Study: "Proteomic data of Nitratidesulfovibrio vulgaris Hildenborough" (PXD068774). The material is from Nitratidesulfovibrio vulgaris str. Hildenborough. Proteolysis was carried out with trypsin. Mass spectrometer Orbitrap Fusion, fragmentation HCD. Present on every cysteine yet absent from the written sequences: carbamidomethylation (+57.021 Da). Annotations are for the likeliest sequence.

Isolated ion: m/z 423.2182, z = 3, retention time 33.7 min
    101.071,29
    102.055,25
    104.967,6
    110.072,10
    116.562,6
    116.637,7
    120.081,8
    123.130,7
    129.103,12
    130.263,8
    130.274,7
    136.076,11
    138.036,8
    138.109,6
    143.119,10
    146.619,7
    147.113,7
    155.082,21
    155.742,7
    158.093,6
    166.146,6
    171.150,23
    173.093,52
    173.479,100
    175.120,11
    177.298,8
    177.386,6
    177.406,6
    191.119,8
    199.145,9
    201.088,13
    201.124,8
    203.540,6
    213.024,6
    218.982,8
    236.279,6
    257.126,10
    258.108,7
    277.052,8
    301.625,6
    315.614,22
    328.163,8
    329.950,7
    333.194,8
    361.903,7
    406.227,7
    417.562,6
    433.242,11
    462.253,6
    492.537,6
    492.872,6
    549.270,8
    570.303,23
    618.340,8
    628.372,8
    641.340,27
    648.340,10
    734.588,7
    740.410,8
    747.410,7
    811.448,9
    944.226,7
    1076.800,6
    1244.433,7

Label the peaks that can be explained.
147.113 -> y1, 433.242 -> y5, 570.303 -> y6, 641.340 -> y7, 740.410 -> y8, 811.448 -> y9, 406.227 -> y9^2, 201.088 -> b2, 258.108 -> b3, 129.103 -> y1-H2O, 173.093 -> a2, 257.126 -> internal GAQ, 328.163 -> internal GAQA, 101.071 -> imm Q, 102.055 -> imm E, 110.072 -> imm H

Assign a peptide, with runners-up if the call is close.
AEGAQAVAHGATGK (very strong)

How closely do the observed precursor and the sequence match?
+0.9 ppm, based on a calculated m/z of 423.2178.

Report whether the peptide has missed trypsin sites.
There are none.

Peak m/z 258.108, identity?
m/z: 258.108 | Ion: b3 | Description: the first 3 residues (AEG), charge 1+